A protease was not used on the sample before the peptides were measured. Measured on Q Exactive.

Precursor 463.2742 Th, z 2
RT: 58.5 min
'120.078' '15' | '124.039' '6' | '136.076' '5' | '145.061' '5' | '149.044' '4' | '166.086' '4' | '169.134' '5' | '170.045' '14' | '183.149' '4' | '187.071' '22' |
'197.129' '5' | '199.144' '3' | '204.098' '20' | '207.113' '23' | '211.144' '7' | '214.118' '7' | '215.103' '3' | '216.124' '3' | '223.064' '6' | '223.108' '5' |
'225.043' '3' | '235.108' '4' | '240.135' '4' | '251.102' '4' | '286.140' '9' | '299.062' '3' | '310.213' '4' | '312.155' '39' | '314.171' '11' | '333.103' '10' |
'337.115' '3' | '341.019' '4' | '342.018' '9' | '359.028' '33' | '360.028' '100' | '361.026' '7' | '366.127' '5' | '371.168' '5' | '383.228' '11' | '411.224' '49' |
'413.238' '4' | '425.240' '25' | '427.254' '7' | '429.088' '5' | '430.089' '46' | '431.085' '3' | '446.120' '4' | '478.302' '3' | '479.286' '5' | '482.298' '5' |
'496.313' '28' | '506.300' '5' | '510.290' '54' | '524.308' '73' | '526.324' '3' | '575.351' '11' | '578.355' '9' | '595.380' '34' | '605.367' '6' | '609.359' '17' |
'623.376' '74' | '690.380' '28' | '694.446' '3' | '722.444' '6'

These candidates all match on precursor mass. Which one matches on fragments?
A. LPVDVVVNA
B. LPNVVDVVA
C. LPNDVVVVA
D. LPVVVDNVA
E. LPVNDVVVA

The answer is LPVDVVVNA, option A.

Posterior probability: 0.99
Fragment assignments: a_2 at 183.149, y_2-17 at 187.071, y_2 at 204.098, b_2 at 211.144, y_3-17 at 286.140, b_3 at 310.213, PVD internal at 312.155, VDV internal at 314.171, PVDV internal at 411.224, VDVV internal at 413.238, b_4 at 425.240, a_5 at 496.313, b_5-18 at 506.300, PVDVV internal at 510.290, b_5 at 524.308, a_6 at 595.380, b_6-18 at 605.367, PVDVVV internal at 609.359, b_6 at 623.376, a_7 at 694.446, b_7 at 722.444